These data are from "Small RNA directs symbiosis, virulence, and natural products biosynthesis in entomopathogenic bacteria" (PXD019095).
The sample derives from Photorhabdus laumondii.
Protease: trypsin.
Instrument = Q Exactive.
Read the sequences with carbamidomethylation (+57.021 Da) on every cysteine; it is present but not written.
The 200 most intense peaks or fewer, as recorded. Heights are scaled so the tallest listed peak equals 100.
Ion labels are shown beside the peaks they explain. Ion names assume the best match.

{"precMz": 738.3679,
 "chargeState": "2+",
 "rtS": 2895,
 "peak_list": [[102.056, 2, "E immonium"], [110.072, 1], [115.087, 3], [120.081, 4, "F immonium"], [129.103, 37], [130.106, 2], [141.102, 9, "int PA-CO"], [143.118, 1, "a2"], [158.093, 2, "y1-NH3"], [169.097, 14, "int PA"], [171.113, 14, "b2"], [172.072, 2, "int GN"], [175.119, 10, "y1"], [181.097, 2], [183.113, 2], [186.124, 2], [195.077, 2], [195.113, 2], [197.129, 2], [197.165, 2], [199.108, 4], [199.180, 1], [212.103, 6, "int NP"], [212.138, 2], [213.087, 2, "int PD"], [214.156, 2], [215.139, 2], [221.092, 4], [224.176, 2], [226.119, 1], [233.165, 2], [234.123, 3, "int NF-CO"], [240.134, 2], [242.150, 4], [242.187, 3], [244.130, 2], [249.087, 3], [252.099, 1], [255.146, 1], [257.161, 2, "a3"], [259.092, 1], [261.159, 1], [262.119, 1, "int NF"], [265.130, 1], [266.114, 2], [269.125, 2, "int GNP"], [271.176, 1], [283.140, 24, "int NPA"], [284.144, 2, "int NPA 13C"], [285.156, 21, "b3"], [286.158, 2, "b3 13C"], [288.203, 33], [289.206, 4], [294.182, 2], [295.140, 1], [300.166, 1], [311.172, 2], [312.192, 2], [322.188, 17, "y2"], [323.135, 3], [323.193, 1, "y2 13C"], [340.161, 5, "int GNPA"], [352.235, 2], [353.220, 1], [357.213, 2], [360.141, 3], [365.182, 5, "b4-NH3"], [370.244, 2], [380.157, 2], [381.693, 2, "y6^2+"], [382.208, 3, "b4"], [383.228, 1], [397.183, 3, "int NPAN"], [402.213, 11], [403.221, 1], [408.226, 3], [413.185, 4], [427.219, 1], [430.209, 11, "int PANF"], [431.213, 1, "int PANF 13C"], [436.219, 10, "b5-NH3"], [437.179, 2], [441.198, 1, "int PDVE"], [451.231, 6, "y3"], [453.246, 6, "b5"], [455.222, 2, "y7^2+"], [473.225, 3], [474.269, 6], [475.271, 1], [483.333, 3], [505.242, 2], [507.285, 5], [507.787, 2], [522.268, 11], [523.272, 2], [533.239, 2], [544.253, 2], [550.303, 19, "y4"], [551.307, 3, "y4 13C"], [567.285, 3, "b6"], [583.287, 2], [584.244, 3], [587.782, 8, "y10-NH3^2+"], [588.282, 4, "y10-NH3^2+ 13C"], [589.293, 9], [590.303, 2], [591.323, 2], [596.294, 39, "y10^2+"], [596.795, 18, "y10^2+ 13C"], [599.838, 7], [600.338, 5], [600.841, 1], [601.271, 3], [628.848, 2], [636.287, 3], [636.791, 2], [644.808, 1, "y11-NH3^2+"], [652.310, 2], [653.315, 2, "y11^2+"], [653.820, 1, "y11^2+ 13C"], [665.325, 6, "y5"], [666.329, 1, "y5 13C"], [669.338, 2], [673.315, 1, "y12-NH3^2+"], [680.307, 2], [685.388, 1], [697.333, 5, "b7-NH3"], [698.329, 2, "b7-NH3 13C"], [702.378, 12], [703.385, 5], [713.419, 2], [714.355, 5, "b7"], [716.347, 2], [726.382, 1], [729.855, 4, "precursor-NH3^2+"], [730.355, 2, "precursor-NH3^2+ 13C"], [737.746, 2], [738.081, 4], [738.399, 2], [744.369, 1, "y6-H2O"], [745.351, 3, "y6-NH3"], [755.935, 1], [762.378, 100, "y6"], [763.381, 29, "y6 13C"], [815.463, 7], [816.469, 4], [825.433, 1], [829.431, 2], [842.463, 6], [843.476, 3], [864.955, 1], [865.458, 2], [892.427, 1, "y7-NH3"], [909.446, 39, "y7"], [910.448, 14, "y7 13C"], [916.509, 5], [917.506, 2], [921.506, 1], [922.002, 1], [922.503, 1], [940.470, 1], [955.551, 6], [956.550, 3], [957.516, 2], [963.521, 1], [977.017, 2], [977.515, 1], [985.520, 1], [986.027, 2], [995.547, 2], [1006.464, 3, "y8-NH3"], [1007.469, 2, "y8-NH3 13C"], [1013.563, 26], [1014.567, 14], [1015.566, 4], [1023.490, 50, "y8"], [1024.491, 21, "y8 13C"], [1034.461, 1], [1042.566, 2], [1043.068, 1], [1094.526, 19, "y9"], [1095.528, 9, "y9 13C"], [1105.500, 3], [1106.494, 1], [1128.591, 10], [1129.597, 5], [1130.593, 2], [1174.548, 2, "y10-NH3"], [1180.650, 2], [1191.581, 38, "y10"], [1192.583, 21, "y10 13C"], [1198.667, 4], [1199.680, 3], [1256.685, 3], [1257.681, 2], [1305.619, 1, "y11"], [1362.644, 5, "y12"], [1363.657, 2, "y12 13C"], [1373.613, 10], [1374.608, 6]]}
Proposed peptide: IGNPANFPDVEFR 99%
Mass error: +0.5 ppm
Backbone bonds with an ion: 12 of 12
Source protein: Bifunctional UDP-sugar hydrolase/5'-nucleotidase (ushA, A0A6L9JNR9)
Location: 178-190
Species: Photorhabdus laumondii
Neutral mass: 1474.721 Da
Probable second peptide in the scan: KLQITEEIKDPTLIDADLR/3 at m/z 737.74, with b2 242.187, y2 288.203, b3 370.244, y4 474.269, b4 483.333, y5 589.293, y6 702.378, b6 713.419, y7 815.463, b7 842.463, y8 916.509, b8 955.551, y9 1013.563, y10 1128.591, b10 1198.667, y11 1256.685